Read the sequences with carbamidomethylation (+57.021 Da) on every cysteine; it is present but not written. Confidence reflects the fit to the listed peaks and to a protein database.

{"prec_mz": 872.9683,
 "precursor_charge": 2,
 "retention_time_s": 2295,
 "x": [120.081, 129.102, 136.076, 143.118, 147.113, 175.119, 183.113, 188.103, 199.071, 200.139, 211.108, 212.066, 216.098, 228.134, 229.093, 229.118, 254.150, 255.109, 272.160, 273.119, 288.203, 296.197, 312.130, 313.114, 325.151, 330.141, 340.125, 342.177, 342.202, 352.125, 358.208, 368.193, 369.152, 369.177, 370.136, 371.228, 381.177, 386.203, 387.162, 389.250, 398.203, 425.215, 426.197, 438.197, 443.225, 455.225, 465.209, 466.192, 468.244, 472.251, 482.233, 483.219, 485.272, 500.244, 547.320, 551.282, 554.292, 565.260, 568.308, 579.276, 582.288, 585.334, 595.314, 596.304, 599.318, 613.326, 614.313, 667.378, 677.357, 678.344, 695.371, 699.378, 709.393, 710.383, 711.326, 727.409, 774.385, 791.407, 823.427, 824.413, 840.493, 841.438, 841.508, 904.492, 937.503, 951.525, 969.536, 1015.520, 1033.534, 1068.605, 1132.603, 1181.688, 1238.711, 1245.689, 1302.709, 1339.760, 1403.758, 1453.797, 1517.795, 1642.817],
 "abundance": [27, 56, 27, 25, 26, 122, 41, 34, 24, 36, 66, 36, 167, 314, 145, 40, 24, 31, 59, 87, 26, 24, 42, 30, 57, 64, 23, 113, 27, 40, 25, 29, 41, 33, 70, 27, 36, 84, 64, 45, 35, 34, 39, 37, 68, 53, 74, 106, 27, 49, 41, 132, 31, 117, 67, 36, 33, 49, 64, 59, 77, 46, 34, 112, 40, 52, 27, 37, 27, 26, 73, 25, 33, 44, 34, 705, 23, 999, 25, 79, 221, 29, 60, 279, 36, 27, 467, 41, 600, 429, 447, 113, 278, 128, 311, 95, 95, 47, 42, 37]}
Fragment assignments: y1 = 175.119; int. NT-CO = 188.103; a2 = 200.139; b2-NH3 = 211.108; int. NT = 216.098; b2 = 228.134; int. NN = 229.093; int. VE = 229.118; int. TGL-H2O = 254.150; int. NTG-H2O = 255.109; int. TGL = 272.160; int. NTG = 273.119; y2 = 288.203; int. NNT-H2O = 312.130; b3-NH3 = 325.151; int. NNT = 330.141; b3 = 342.177; int. LVE = 342.202; int. TGLV = 371.228; int. NTGL = 386.203; int. NNTG = 387.162; y3 = 389.250; b4-H2O = 425.215; b4-NH3 = 426.197; b4 = 443.225; a5 = 472.251; b5-H2O = 482.233; b5-NH3 = 483.219; b5 = 500.244; y5 = 547.320; a6 = 585.334; b6-H2O = 595.314; b6-NH3 = 596.304; b6 = 613.326; b7-NH3 = 695.371; y7-CH4SO = 727.409; y7-NH3 = 774.385; y7 = 791.407; b8-H2O = 823.427; b8-NH3 = 824.413; y8-CH4SO = 840.493; b8 = 841.438; y8 = 904.492; b9-NH3 = 937.503; y9-CH4SO = 969.536; y9-H2O = 1015.520; y9 = 1033.534; y10-CH4SO = 1068.605; y10 = 1132.603; y11-CH4SO = 1181.688; y12-CH4SO = 1238.711; y11 = 1245.689; y12 = 1302.709; y13-CH4SO = 1339.760; y13 = 1403.758; y14-CH4SO = 1453.797; y14 = 1517.795
Rank 1: INNTGLVEIPM(ox)GTTLR
How sure: 75%
Runners-up: INNTGLVEIPM(ox)GTTIR [20%]
Leucine and isoleucine cannot be told apart here.
Measured neutral mass: 1743.922 Da

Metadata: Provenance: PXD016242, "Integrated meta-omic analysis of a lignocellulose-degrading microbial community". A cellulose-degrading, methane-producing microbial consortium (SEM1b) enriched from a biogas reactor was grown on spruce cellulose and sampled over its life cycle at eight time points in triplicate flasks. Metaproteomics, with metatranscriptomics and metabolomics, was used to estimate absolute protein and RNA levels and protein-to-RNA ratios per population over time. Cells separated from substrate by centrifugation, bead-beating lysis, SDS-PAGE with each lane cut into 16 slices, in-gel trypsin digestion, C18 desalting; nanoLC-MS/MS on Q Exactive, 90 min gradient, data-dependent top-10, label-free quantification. Digestion protease: trypsin. The measurements used Q Exactive as the mass spectrometer and HCD for fragmentation.